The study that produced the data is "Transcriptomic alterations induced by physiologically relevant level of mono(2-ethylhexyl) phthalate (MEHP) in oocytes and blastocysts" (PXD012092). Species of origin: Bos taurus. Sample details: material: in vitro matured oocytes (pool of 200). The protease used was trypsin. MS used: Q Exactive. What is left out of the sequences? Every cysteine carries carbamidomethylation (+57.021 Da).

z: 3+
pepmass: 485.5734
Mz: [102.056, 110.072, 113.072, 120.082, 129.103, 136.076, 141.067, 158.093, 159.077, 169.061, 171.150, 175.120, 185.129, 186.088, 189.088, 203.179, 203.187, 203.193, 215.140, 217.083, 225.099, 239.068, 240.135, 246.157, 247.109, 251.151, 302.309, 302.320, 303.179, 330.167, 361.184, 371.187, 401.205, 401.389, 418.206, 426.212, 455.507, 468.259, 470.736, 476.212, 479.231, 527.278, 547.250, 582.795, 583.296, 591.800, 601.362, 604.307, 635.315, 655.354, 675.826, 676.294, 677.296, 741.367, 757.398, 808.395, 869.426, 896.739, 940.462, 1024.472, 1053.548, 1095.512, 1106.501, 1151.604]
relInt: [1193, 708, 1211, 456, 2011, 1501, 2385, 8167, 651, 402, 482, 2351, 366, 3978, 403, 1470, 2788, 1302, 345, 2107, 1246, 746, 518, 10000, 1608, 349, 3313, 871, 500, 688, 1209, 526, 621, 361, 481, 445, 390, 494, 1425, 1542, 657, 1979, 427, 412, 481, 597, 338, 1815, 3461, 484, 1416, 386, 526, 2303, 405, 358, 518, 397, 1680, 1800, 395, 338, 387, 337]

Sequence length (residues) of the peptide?
Residue count: 13.

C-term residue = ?
The residue is arginine (R).

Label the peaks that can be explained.
imm E: 102.056
imm H: 110.072
int(AS-H2O): 141.067
a2: 158.093
int(AS): 159.077
b2-NH3: 169.061
y1: 175.120
int(LA): 185.129
b2: 186.088
int(SE-CO): 189.088
int(SE): 217.083
y2: 246.157
int(SEL): 330.167
y3: 361.184
y6++: 371.187
int(ASEL): 401.205
y8++: 470.736
y4: 476.212
y9++: 527.278
y10-H2O++: 582.795
y10-H2O++ isotope: 583.296
y10++: 591.800
y5: 604.307
y11++: 635.315
y6: 741.367
y7: 869.426
y8: 940.462
y9: 1053.548

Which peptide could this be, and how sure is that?
1) NASELAQHKDDAR | 0.99

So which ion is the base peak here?
The peak at m/z 246.157 belongs to y2, i.e. the last 2 residues (AR), charge 1+.

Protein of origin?
Supervillin (SVIL, O46385), residues 1672 to 1684.

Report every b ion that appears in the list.
b2.